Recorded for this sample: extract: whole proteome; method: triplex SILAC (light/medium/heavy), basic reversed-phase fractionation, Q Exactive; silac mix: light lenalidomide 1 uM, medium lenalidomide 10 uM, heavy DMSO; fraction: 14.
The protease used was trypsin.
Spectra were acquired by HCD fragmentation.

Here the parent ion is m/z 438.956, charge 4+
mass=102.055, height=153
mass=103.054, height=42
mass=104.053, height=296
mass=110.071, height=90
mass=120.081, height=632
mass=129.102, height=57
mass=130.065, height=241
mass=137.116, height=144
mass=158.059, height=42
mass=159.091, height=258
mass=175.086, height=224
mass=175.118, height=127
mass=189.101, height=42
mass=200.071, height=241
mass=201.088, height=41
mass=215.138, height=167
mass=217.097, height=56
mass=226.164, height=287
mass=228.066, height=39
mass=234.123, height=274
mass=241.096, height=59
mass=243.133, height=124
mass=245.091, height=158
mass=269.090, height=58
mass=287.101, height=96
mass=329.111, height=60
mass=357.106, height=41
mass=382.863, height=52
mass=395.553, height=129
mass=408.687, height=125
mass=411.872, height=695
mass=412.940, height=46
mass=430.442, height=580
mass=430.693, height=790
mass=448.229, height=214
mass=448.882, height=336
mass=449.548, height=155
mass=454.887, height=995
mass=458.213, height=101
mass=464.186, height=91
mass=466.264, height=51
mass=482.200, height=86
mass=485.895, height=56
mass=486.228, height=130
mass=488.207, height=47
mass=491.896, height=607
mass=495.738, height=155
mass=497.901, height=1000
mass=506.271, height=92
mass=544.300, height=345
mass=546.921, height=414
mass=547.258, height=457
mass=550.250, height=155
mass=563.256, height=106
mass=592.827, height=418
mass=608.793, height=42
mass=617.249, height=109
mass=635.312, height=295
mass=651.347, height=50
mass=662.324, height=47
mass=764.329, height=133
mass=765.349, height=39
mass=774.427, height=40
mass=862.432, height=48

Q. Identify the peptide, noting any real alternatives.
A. NFEESRDGRVDSWR
Match confidence: confident
Runners-up: none found

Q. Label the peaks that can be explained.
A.
mz,ion
102.06,imm. E
120.08,imm. F
159.09,imm. W
175.12,y1
234.12,a2
245.09,b2-NH3
382.86,y9³⁺
411.87,y10³⁺
448.23,y3
454.89,y11³⁺
488.21,int(ESRD)
495.74,y8²⁺
497.90,y12³⁺
546.92,y13³⁺
547.26,y13³⁺ isotope
563.26,y4
608.79,y10-NH3²⁺
662.32,y5

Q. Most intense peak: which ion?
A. The peak at m/z 497.901 belongs to y12³⁺, i.e. the last 12 residues (EESRDGRVDSWR), charge 3+.

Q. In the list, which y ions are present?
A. y1, y3, y4, y5, y8, y9, y10, y11, y12 and y13.

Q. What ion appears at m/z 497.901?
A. m/z 497.901 is assigned as y12³⁺, that is, the last 12 residues (EESRDGRVDSWR), charge 3+.

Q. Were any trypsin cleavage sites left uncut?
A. 2 skipped, after R6 and R9.